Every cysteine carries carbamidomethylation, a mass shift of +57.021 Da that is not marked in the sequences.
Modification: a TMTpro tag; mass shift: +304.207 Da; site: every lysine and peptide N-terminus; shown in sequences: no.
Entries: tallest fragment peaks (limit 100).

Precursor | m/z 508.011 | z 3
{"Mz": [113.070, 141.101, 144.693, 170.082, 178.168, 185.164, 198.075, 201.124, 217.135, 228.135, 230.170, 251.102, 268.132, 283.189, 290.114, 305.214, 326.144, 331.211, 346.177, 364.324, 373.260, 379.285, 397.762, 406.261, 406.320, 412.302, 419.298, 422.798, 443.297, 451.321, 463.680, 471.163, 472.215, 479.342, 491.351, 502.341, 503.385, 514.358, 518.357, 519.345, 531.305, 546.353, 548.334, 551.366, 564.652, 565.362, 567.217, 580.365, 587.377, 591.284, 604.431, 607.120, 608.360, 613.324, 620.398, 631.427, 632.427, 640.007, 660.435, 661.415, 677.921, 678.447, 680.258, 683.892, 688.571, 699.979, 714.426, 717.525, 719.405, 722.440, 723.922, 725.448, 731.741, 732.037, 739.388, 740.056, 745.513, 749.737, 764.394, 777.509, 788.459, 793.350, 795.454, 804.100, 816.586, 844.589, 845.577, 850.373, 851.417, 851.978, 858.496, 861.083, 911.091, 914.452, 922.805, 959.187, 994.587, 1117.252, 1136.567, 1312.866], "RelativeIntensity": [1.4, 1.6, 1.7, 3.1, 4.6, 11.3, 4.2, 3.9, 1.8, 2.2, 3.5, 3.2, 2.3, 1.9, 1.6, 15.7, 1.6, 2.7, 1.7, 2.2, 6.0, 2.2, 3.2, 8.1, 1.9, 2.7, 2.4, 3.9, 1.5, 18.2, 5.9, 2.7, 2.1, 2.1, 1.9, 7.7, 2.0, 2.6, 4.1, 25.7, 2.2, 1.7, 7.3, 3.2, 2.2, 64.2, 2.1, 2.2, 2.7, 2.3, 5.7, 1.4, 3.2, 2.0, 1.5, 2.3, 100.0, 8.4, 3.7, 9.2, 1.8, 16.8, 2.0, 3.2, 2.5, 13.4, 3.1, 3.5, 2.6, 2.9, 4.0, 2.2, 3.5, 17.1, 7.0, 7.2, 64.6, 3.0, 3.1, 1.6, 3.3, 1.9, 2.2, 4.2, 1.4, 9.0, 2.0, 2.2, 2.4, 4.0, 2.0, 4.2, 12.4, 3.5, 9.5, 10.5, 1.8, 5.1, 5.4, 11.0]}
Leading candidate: TLLLVLNK, probability 0.99
Modified residues: only the fixed ones
Elemental formula: C59[13C]14H130N12[15N]4O17
Intensity explained: 55%
Bond coverage: 7 of 7
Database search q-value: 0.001
Residues whose order the peaks leave open: none
Interpreted peaks:
b3: 632.427
b4: 745.513
y2: 565.362
b2: 519.345
y1: 451.321
y3: 678.447
whole tag: 305.214
y3-NH3: 661.415
b5: 844.589
b1: 406.261
y6 2+: 502.341
y2-NH3: 548.334
a3: 604.431
y3-H2O: 660.435
y3-NH3 2+: 331.211
internal LN: 228.135
y2 2+: 283.189
a2: 491.351
y4: 777.509
a5: 816.586

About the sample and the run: The sample analysed here came from Homo sapiens. Experimental condition: run type: fraction series; material: spinal cord tissue; extract: high-pH reversed-phase peptide fraction; fraction: 56. Proteins were subjected to digestion with trypsin. The mass spectrometer used was Orbitrap Astral, with HCD as the fragmentation method.